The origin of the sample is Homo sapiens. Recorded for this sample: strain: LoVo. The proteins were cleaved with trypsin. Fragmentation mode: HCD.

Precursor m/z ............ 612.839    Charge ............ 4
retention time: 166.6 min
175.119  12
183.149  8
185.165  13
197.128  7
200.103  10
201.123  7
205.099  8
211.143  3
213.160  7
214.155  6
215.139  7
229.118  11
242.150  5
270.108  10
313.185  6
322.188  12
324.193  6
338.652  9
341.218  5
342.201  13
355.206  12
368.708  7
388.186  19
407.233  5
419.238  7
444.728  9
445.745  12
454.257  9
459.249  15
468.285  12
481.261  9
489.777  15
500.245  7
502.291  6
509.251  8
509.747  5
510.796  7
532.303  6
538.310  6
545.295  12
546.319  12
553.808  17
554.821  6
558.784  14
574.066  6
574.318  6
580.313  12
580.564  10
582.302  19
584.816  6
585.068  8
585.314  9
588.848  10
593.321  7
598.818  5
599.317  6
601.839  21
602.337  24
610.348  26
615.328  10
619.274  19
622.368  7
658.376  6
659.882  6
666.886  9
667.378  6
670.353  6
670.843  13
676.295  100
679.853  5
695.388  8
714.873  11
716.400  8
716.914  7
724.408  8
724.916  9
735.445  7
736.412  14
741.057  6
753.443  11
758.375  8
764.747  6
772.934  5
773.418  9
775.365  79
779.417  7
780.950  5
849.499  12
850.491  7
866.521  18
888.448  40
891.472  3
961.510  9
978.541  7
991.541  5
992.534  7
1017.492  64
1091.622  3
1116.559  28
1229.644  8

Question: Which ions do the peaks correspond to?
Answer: y1 (175.119), internal LV-CO (185.165), internal AQ (200.103), internal VE-CO (201.123), internal LV (213.160), internal QL-CO (214.155), internal VE (229.118), internal QL (242.150), internal AQL (313.185), y2 (322.188), internal LVE-H2O (324.193), y5++ (338.652), internal QLV (341.218), internal LVE (342.201), internal PTR (355.206), y6++ (388.186), b11+++ (407.233), y7++ (444.728), y3 (459.249), y8-H2O++ (500.245), b9-NH3++ (502.291), y8++ (509.251), b9++ (510.796), b10++ (546.319), y9++ (558.784), b11-NH3++ (601.839), b11-NH3++ isotope (602.337), b11++ (610.348), y10++ (615.328), y4 (619.274), internal PTRPGL (622.368), b12-NH3++ (658.376), b12++ (666.886), y11-H2O++ (670.353), y11-NH3++ (670.843), y5 (676.295), y12++ (714.873), y20+++ (764.747), y6 (775.365), b14++ (780.950), y7 (888.448), y8 (1017.492), b10 (1091.622), y9 (1116.559), y10 (1229.644)

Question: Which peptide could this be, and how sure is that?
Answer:
  [+43.0058]-LPTRPGLNKAQLVEIVGC[+57.0215]HFR (0.90)
  LPTRPGLNK[+43.0058]AQLVEIVGC[+57.0215]HFR (0.10)
These differ only in where the modification sits.

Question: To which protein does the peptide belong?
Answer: Histone deacetylase complex subunit SAP30 (SAP30, O75446), residues 167 to 187.

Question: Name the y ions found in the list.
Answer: y1, y2, y3, y4, y5, y6, y7, y8, y9, y10, y12 and y20.

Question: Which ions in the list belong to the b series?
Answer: b9, b10, b11, b12 and b14.

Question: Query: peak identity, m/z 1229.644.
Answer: The annotation at m/z 1229.644 is y10, which stands for the last 10 residues (LVEIVGCHFR), charge 1+.